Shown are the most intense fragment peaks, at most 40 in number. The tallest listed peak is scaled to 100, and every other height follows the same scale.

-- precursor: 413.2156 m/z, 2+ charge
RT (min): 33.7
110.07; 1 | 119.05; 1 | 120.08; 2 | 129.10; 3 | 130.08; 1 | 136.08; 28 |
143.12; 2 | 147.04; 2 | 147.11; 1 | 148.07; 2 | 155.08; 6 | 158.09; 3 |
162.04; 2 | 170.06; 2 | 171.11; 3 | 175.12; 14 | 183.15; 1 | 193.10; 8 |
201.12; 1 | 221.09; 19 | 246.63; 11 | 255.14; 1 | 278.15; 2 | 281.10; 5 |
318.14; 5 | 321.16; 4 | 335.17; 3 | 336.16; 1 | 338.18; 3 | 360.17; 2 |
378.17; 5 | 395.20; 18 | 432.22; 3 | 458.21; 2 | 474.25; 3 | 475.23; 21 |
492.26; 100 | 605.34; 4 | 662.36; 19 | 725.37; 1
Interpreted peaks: y4 (492.26), immonium Y (136.08), y4-NH3 (475.23), b2 (221.09), y6 (662.36), y3 (395.20), y1 (175.12), y4++ (246.63), a2 (193.10), int PG (155.08), int PGY (318.14), y3-NH3 (378.17), y5 (605.34), y2-NH3 (321.16), y1-NH3 (158.09), y2 (338.18), int GI (171.11), y4-H2O (474.25), int GI-CO (143.12)
Leading candidate: YGIPGYR
Confidence: 0.99
Modifications: none
Matched intensity: 87%
Neutral mass: 824.417 Da
Order not shown by the fragments: none

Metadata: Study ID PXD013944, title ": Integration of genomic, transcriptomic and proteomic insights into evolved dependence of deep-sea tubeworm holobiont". Sample details: organism: Paraescarpia echinospica with endosymbiont; material: trophosome; setting: deep-sea cold seep. Proteolytic enzyme: trypsin. The peptides were measured on LTQ Orbitrap.